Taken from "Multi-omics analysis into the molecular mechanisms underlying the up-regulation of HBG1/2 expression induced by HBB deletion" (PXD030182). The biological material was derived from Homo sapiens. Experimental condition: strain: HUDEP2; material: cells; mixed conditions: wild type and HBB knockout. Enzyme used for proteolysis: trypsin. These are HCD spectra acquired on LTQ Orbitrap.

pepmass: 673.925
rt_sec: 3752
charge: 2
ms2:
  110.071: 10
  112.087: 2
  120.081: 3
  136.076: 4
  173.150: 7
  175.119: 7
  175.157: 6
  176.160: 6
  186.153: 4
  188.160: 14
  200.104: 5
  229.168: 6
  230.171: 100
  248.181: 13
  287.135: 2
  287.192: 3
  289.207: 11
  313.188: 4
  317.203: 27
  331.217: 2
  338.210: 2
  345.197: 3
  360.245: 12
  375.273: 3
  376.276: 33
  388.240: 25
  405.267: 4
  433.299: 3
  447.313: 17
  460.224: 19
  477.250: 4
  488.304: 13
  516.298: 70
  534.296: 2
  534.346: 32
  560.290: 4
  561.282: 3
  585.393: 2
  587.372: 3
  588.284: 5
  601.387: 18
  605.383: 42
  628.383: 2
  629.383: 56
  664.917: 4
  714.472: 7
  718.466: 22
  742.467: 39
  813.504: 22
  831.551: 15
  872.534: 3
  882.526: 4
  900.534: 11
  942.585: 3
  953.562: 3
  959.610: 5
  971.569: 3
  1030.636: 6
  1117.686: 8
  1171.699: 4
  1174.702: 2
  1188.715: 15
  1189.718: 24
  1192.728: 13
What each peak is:
mz,ion
376.276,y1 +K(tmt)
447.313,y2 +A
534.346,y3 +S
605.383,y4 +A
718.466,y5 +I
831.551,y6 +L
959.610,y7 +Q
317.203,b1 +(tmt)-S
388.240,b2 +A
516.298,b3 +Q
629.383,b4 +L
742.467,b5 +I
813.504,b6 +A
900.534,b7 +S
971.569,b8 +A
587.372,y4-H2O
942.585,y7-NH3
882.526,b7-H2O
953.562,b8-H2O
289.207,a1
360.245,a2
488.304,a3
601.387,a4
714.472,a5
664.917,parent-H2O(2+)
200.104,internal AQ
313.188,internal AQL
230.171,cleaved tag
Proposed peptide: (tmt)-SAQLIASAK(tmt)
Conf.: 99%
Modified residues: a TMT 6/10/11-plex tag on the N-terminus and a TMT 6/10/11-plex tag on K9 | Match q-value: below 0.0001 | Source protein: E3 ubiquitin-protein ligase RNF213 (RNF213, Q63HN8) | Location: 3387-3395 | Taxon: Homo sapiens | Observed mass: 1345.835 Da | Residues the ladder does not order: none